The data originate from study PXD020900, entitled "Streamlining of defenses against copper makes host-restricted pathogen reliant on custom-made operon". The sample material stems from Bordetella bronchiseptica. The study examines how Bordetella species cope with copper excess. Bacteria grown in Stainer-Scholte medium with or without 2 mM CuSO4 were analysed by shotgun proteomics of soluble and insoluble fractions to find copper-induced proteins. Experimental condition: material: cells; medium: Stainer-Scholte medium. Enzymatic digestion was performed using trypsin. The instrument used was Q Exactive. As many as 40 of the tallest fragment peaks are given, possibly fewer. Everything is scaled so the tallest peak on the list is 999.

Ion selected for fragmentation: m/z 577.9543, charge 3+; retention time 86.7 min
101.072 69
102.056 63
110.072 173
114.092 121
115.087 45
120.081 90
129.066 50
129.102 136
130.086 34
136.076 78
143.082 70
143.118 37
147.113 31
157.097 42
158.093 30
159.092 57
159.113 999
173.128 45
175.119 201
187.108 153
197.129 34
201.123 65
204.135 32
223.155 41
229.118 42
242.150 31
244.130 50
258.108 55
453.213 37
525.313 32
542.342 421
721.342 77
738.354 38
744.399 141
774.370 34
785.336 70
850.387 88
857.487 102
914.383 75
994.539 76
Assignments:
- y1, 175.119
- y5, 542.342
- y7, 744.399
- y8, 857.487
- y9, 994.539
- b2, 187.108
- b3, 244.130
- y1-NH3, 158.093
- y5-NH3, 525.313
- a2, 159.113
- internal GA-CO, 101.072
- internal AA-CO, 115.087
- internal GA, 129.066
- internal VG-CO, 129.102
- internal AA, 143.082
- internal VG, 157.097
- internal IS-CO, 173.128
- internal IS, 201.123
- internal GAE, 258.108
- internal HISD, 453.213
- Imm-E, 102.056
- Imm-H, 110.072
- Imm-F, 120.081
Match: SVGAEFM[Oxidation]HISDPAAKR
ID confidence: 90%
Precursor error: +0.0 ppm; Intensity explained: 77%; Backbone bonds with an ion: 7 of 15; Protein: oxoglutarate dehydrogenase (succinyl-transferring) (sucA, A0ABR4RIU2); Protein positions: 173-188; Taxon: Bordetella bronchiseptica; Observed mass: 1730.841 Da